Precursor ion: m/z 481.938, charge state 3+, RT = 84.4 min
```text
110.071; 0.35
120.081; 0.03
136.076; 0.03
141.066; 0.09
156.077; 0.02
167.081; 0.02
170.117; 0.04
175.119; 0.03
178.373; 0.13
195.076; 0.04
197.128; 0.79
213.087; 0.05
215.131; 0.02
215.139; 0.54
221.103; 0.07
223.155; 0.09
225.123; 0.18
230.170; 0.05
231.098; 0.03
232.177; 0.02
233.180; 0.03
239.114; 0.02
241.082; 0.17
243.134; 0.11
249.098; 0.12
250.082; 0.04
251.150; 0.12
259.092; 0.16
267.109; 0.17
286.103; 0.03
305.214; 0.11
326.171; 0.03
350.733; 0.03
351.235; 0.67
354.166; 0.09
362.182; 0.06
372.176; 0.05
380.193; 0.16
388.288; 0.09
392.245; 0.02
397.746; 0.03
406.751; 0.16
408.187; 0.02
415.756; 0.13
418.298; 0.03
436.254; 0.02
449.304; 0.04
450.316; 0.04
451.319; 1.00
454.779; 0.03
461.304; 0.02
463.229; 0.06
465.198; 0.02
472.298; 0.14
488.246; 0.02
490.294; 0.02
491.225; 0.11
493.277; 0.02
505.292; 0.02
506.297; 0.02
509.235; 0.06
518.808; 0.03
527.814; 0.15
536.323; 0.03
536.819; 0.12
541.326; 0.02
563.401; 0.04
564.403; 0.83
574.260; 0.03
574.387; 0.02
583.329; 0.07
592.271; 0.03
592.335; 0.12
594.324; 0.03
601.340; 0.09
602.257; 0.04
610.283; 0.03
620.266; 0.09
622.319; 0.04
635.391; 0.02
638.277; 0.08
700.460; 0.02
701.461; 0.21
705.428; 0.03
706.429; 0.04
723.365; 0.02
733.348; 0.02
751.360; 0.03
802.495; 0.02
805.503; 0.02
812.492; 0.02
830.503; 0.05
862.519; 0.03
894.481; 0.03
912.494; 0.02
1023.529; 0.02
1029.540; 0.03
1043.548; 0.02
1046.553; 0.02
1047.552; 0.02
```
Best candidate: ELEELEHLK[TMTpro]
Reliability: 0.99
Modified residues: a TMTpro tag on K9
Elemental formula: C58[13C]7H107N13[15N]2O21
Monoisotopic mass: 1442.7941 Da
Bonds covered: 7 of 8
Order not shown by the fragments: E1-L2
Peaks accounted for: 451.319 y1, 564.403 y2, 701.461 y3, 351.235 y3^2, 830.503 y4, 415.756 y4^2, 472.298 y5^2, 536.819 y6^2, 601.340 y7^2, 243.134 b2, 372.176 b3, 812.492 y4-18, 406.751 y4-18^2, 527.814 y6-18^2, 592.335 y7-18^2, 225.123 b2-18, 354.166 b3-18, 488.246 b8-18^2, 215.139 a2, 223.155 int HL-28, 231.098 int EE-28, 239.114 int EH-28, 241.082 int EE-18, 249.098 int EH-18, 251.150 int HL, 259.092 int EE, 267.109 int EH, 362.182 int LEH-18, 380.193 int LEH, 493.277 int LEHL, 509.235 int ELEH, 110.071 imm. H, 305.214 whole tag

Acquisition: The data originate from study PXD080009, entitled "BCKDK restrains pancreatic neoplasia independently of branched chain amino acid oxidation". Source organism: Mus musculus. Recorded for this sample: material: pancreas tissue; extract: phosphopeptide enrichment (Fe-NTA). Enzyme: trypsin. Measured on Orbitrap Fusion Lumos (HCD).